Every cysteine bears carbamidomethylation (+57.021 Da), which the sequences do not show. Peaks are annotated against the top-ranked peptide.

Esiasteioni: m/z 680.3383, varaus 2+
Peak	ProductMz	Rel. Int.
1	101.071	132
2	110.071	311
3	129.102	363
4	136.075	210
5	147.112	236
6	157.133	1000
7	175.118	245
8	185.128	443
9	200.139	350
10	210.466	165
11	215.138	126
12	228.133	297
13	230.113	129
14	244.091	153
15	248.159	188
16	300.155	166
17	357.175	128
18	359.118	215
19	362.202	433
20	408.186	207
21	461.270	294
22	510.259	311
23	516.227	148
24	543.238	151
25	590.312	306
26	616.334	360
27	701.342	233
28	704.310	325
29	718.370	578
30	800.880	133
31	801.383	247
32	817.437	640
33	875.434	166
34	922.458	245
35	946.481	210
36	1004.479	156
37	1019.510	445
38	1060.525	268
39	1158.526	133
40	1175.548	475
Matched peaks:
Q immonium: 101.071
y1-H2O: 129.102
y1: 147.112
a2: 157.133
b2: 185.128
int(VQ-CO): 200.139
int(VQ): 228.133
int(NE): 244.091
y2: 248.159
b3: 300.155
int(EVQ): 357.175
int(DNE): 359.118
y3: 362.202
y4: 461.270
b5: 543.238
y5: 590.312
y6-NH3: 701.342
y6: 718.370
y7: 817.437
y8: 946.481
y9: 1060.525
y10-NH3: 1158.526
y10: 1175.548
Interpretation: ALDNEVQEVNTK
Confidence: 0.99
Chemical formula: C56H94N16O23; Backbone bonds with an ion: 10 of 11; Neutral mass: 1358.662 Da

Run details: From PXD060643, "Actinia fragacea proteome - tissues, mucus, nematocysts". Organism: Actinia fragacea. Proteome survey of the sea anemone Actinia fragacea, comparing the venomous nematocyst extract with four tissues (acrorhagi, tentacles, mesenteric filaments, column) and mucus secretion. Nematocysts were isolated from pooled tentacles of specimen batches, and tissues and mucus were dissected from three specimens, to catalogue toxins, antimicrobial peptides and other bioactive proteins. Proteins were digested with trypsin. Fragmentation by HCD; spectra measured on Q Exactive HF.